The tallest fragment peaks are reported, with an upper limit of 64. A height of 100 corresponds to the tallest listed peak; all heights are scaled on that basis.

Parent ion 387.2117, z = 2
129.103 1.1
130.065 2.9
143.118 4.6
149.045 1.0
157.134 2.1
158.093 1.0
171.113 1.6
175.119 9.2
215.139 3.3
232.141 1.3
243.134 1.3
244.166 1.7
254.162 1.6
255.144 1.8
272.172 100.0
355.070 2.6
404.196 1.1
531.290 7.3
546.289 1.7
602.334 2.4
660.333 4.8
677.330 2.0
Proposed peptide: LEAGVER (confidence 50%); alternatively LELDAGR (confidence 10%)
Another sequence also explains some of the peaks.
What each peak is, taking the likeliest candidate:
175.119: y1+
531.290: y5+
660.333: y6+
243.134: b2+
158.093: y1-NH3+
215.139: a2+

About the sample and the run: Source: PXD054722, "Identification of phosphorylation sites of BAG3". Sample origin: Homo sapiens. The study asks which BAG3 residues are phosphorylated by CaMKII, a kinase activated during proteasome inhibition. FLAG-tagged BAG3 was co-expressed in HEK293 cells with an empty Myc vector or with CaMKIIβ or CaMKIIδ (D-S) Myc constructs. BAG3 was then immunopurified and its phosphosites were mapped by LC-MS/MS. Anti-FLAG immunoprecipitation of BAG3-FLAG, SDS-PAGE, band excision, in-gel trypsin digestion; EASY-nLC 1000 nanoLC, homemade C18 column, Q Exactive Plus DDA (top 20), phospho-S/T/Y search in Proteome Discoverer 2.4. The proteins underwent trypsin digestion. MS2 fragmentation method: HCD.